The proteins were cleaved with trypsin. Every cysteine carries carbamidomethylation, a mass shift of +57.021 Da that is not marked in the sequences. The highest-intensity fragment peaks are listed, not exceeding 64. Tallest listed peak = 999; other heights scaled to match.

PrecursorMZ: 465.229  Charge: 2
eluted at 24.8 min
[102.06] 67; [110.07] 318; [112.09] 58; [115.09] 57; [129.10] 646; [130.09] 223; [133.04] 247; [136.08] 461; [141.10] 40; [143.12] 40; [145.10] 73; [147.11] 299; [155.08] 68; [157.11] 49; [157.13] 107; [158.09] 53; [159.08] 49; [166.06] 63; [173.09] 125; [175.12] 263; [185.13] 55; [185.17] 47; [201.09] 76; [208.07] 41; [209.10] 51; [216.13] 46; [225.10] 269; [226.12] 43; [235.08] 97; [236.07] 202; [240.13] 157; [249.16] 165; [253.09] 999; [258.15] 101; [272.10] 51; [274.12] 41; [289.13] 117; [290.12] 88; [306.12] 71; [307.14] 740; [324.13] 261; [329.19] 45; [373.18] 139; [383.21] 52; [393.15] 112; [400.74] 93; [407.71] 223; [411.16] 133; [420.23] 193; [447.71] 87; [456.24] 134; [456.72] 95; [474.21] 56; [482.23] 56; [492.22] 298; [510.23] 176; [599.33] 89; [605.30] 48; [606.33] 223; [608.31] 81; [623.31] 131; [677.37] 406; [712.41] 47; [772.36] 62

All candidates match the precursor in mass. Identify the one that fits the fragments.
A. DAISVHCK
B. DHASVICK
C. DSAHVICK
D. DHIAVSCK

Option: B; peptide: DHASVICK. Matched b and y ion counts: 4 for A, 11 for B, 7 for C and 6 for D.

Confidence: 0.99
Assignments: {"immonium H": 110.07, "y1-H2O": 129.10, "y1-NH3": 130.09, "immonium C(cam)": 133.04, "y1": 147.11, "AS internal": 159.08, "HA internal": 209.10, "a2": 225.10, "b2-H2O": 235.08, "ASV-H2O internal": 240.13, "b2": 253.09, "ASV internal": 258.15, "IC internal": 274.12, "y2-H2O": 289.13, "y2-NH3": 290.12, "b3-H2O": 306.12, "y2": 307.14, "b3": 324.13, "b4-H2O": 393.15, "y7^2+": 407.71, "b4": 411.16, "y3": 420.23, "prec-NH3^2+": 456.72, "a5": 482.23, "b5-H2O": 492.22, "b5": 510.23, "b6-H2O": 605.30, "y5": 606.33, "b6": 623.31, "y6": 677.37}